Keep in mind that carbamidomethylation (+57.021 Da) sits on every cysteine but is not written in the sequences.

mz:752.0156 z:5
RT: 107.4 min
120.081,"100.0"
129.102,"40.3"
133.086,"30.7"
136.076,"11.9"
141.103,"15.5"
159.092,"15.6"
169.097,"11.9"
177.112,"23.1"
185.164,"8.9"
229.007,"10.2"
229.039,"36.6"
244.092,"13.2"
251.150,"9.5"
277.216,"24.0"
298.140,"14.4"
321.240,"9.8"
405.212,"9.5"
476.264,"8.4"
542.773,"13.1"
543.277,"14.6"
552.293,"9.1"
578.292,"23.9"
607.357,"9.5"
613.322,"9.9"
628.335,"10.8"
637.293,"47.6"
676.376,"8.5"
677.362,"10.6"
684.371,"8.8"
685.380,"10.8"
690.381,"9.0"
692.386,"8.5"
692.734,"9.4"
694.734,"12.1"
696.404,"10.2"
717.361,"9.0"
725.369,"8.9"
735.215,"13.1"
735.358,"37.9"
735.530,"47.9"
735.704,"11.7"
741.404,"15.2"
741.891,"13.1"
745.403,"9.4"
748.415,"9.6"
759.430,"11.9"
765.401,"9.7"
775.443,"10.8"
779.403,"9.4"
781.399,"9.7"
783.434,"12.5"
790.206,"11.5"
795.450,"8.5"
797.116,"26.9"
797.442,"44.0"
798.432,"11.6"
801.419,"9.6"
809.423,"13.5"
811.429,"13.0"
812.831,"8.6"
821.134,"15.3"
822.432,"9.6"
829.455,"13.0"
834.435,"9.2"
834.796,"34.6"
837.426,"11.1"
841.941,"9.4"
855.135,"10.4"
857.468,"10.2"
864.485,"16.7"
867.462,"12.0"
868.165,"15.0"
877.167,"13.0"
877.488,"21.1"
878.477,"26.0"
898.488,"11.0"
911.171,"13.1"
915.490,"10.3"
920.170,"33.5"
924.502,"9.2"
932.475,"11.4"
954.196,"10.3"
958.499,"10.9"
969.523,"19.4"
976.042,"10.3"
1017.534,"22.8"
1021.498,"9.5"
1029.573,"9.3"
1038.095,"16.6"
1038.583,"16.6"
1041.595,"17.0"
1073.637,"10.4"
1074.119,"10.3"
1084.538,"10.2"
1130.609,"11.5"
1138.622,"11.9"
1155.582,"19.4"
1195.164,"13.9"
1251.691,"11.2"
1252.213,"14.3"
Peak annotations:
* 120.081 = Imm-F
* 244.092 = int. GDA
* 476.264 = b9-H2O++
* 542.773 = b10++
* 543.277 = b10++ isotope
* 578.292 = b11++
* 628.335 = y5-H2O
* 684.371 = b13++
* 741.404 = b14++
* 748.415 = prec-H2O^5
* 759.430 = y6
* 797.116 = y20+++
* 834.796 = y21+++
* 932.475 = b18-NH3++
* 969.523 = b9
* 1017.534 = y8
* 1029.573 = y17-NH3++
* 1038.095 = y17++
* 1073.637 = y18++
* 1084.538 = b10
* 1130.609 = y9
* 1155.582 = b11
* 1195.164 = y20++
* 1251.691 = y21++
Best hit: KHILGFDTGDAVLNEAAQILRLLHIEELRELQT - 90%
Modifications: none
Molecular formula: C167H275N47O51
Matched intensity: 28%
Bond coverage: 11 of 32
From protein: RNA transcription, translation and transport factor protein (RTRAF, Q9Y224)
Organism: Homo sapiens
Measured neutral mass: 3755.042 Da

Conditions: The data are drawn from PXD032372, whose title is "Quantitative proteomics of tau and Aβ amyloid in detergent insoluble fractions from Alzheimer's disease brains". The sample comes from Homo sapiens. Conditions of this sample: material: frontal cortex; clinical group: Alzheimer's disease. The proteins had been digested by Lys-N. The instrument was Orbitrap Eclipse, and the fragmentation method was HCD.